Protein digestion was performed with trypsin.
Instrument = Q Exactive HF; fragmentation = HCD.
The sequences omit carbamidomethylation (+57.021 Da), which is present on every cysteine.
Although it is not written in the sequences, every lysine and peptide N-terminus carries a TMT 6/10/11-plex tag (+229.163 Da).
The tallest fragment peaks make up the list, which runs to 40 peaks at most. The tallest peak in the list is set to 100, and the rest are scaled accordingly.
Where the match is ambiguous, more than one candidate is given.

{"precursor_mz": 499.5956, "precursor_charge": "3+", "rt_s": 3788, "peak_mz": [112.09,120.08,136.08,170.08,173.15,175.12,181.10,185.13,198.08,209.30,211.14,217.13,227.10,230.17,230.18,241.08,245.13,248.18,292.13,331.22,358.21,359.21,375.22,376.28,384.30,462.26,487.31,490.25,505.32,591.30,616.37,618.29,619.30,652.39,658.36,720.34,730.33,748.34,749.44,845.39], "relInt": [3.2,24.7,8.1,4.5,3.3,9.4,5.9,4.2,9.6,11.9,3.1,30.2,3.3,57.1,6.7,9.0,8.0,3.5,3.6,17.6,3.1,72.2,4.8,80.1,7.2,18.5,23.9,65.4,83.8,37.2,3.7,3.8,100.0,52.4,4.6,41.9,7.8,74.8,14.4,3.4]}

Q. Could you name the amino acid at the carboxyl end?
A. K = lysine.

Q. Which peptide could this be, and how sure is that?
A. EMEEPFEK - high

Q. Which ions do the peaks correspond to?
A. imm(F) (120.08) | internal PF-CO (217.13) | internal EP (227.10) | intact tag (230.17) | internal PF (245.13) | a_1 (331.22) | b_1 (359.21) | y_4 2+ (375.22) | y_1 (376.28) | a_2 (462.26) | y_2-H2O (487.31) | b_2 (490.25) | y_2 (505.32) | a_3 (591.30) | b_3 (619.30) | y_3 (652.39) | a_4 (720.34) | b_4-H2O (730.33) | b_4 (748.34) | y_4 (749.44) | b_5 (845.39)

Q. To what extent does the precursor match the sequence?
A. Referenced to the computed m/z of 499.5951, the error is +1.0 ppm.